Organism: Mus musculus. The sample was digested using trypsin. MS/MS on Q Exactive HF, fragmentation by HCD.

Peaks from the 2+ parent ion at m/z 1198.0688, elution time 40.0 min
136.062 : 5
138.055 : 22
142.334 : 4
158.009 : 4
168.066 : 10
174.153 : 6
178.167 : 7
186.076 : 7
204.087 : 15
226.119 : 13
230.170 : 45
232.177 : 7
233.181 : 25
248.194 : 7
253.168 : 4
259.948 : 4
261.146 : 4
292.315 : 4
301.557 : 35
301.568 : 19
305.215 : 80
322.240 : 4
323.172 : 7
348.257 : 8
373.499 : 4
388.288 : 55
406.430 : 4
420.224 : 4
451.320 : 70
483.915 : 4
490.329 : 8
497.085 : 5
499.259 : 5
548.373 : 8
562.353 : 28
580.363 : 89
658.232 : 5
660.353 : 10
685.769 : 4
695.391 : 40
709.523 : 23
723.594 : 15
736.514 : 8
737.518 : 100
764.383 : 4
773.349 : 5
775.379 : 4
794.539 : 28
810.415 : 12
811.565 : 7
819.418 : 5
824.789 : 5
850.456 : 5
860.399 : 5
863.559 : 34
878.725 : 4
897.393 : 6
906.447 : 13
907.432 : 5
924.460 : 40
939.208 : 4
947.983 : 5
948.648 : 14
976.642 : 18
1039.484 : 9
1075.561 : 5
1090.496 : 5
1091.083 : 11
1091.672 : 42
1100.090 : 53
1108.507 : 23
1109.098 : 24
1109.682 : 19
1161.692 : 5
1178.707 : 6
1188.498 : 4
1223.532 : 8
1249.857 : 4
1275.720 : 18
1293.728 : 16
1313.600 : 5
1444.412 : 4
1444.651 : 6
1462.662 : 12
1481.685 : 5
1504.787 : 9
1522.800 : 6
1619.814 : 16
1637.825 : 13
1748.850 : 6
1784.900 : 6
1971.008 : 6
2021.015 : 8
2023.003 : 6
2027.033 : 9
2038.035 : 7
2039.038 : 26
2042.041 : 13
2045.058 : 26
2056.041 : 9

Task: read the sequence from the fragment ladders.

With a charge of 2+, the precursor at m/z 1198.0688 amounts to 2394.123 Da as a neutral molecule.

The y series is read from the C-terminus and starts from water plus a proton (19.018):
y1 451.320: +432.302 = K(+304.21)
y2 580.363: +129.043 = E
y3 695.391: +115.028 = D
y4 810.415: +115.024 = D
y5 924.460: +114.045 = N
y6 1039.484: +115.024 = D
Spacing between the final y ion and MH+: 1355.65 = a gap of unknown composition

b fragments, read from the N-terminus, starting with one proton (1.007):
b1 737.518: +736.511 = K(+304.21) with the terminal +304.21
b2 794.539: +57.021 = G

The complement of y 1039.484 lies 562.11 from b 794.539: a gap of unknown composition

What the steps support is (tmtpro)-K(tmtpro)G[562.11]DNDDEK(tmtpro); they leave the rest open.

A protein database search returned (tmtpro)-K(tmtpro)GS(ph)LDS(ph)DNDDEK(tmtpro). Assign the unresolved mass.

- S(ph)LDS(ph): calculated 562.108, observed 562.11
Whole peptide: calculated 2394.117 Da, measured 2394.123.

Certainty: 99%
Assignments:
- 305.215: cleaved tag
- 451.320: y1
- 562.353: y2-18
- 580.363: y2
- 695.391: y3
- 709.523: a1
- 737.518: b1
- 794.539: b2
- 810.415: y4
- 863.559: b3-98
- 906.447: y5-18
- 907.432: y5-17
- 924.460: y5
- 976.642: b4-98
- 1039.484: y6
- 1091.672: b5-98
- 1108.507: y7-98
- 1223.532: y8-98